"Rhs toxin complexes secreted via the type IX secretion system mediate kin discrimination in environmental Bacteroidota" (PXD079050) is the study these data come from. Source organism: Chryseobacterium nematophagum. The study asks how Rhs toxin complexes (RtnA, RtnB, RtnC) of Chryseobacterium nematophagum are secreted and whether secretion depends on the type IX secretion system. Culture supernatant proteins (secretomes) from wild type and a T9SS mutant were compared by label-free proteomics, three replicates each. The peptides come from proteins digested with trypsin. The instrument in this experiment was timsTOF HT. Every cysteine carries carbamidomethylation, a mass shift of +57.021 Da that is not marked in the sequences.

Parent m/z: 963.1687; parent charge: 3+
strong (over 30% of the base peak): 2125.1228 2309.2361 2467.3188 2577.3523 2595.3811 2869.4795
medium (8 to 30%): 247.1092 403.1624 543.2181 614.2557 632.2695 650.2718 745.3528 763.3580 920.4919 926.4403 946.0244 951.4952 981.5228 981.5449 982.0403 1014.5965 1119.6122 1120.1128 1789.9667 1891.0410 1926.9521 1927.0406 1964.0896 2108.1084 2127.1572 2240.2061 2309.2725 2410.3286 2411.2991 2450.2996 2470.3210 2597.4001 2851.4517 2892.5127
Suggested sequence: EYQGTALYATGNTDKFLANLKEQLAK, good
Mods: none | Formula: C129H203N33O42 | Monoisotopic mass: 2886.4763 Da | Error: +2.7 ppm | Intensity explained: 64% | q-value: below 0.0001 | Source protein: Uncharacterized protein (D1632_11715, A0A3M7L8K2) | Protein positions: 182-207 | Stretches of unproven order: E1-Y2, G11-L17, A18-K26
Labelled peaks:
| m/z | ion |
|---|---|
| 1014.5965 | y9 |
| 1789.9667 | y16 |
| 1891.0410 | y17 |
| 946.0244 | y17 2+ |
| 981.5449 | y18 2+ |
| 2125.1228 | y19 |
| 1119.6122 | y20 2+ |
| 2309.2361 | y21 |
| 2410.3286 | y22 |
| 2467.3188 | y23 |
| 2595.3811 | y24 |
| 650.2718 | b6 |
| 763.3580 | b7 |
| 926.4403 | b8 |
| 2108.1084 | y19-NH3 |
| 2450.2996 | y23-NH3 |
| 2577.3523 | y24-H2O |
| 403.1624 | b3-H2O |
| 632.2695 | b6-H2O |
| 745.3528 | b7-H2O |
| 1926.9521 | b18-H2O |
| 982.0403 | y18 2+ 13C |
| 1120.1128 | y20 2+ 13C |